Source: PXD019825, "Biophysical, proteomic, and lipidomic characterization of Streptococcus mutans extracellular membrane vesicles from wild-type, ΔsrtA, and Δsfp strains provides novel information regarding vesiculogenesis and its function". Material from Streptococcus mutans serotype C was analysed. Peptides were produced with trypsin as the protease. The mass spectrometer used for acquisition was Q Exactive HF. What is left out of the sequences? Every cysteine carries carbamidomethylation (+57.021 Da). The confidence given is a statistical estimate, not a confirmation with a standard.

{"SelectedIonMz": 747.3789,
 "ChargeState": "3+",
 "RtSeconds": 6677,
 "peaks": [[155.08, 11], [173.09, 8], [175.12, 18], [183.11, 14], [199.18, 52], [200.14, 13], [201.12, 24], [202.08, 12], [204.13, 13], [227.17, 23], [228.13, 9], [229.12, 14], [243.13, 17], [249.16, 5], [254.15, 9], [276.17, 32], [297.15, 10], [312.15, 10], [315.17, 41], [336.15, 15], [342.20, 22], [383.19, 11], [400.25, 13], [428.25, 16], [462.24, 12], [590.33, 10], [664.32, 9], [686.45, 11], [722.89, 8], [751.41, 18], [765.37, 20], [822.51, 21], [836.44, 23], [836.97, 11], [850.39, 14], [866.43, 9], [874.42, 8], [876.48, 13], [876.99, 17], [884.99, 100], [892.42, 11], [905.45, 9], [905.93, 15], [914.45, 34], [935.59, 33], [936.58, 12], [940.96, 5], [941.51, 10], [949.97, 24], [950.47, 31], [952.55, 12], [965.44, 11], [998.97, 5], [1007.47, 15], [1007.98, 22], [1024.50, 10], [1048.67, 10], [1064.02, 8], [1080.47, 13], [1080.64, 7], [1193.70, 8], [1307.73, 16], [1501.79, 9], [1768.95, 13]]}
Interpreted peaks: 199.18 is a2 | 204.13 is y2 | 227.17 is b2 | 254.15 is int PGV | 336.15 is int AYT | 342.20 is b3 | 905.45 is y17-H2O^2 | 905.93 is y17-NH3^2 | 914.45 is y17^2 | 940.96 is y18-H2O^2 | 949.97 is y18^2 | 950.47 is y18^2 isotope | 998.97 is y19-NH3^2 | 1007.47 is y19^2 | 1007.98 is y19^2 isotope | 1064.02 is y20^2
Call: ILDAPGVNAYTLPGNEFLLGK plus a calcium ion in place of two protons (+37.947 Da), site not determined (30%)
Measured neutral mass: 2239.115 Da